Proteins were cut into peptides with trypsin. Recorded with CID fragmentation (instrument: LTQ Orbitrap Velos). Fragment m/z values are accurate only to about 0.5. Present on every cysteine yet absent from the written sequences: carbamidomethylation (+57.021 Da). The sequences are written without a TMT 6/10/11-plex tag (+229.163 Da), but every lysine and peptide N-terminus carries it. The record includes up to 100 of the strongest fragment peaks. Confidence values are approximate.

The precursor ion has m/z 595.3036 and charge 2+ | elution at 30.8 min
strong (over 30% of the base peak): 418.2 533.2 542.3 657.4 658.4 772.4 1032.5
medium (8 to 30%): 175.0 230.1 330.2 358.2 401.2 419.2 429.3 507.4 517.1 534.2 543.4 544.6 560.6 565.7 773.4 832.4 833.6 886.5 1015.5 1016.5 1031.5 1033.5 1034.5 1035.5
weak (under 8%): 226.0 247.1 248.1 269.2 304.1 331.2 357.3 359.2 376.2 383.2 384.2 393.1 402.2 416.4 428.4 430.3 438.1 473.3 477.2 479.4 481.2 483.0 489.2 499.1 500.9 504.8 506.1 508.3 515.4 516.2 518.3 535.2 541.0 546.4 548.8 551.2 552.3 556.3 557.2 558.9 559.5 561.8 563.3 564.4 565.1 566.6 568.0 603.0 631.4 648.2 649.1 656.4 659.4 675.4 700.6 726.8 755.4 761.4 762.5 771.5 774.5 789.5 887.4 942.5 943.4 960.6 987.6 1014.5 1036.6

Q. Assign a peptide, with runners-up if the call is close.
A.
1. QALDDNER, probability 99%

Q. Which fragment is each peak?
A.
175.0  y1
304.1  y2
330.2  a1
358.2  b1
359.2  b1 isotope
401.2  y3-NH3 or a2
418.2  y3
419.2  y3 isotope
429.3  b2
430.3  b2 isotope
533.2  y4
534.2  y4 isotope
542.3  b3
543.4  b3 isotope
648.2  y5
649.1  y5 isotope
657.4  b4
658.4  b4 isotope
755.4  b5-NH3
761.4  y6
762.5  y6 isotope
772.4  b5
773.4  b5 isotope
832.4  y7
833.6  y7 isotope
886.5  b6
887.4  b6 isotope
1015.5  b7
1016.5  b7 isotope

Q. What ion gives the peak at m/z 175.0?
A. Peak at m/z 175.0, assigned y1: the last residue (R), charge 1+.

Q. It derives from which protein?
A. Uncharacterized protein (PECAL_2P07610, A0A8J2SHA8), residues 580 to 587.

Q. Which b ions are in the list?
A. b1, b2, b3, b4, b5, b6 and b7.

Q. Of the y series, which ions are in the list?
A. y1, y2, y3, y4, y5, y6 and y7.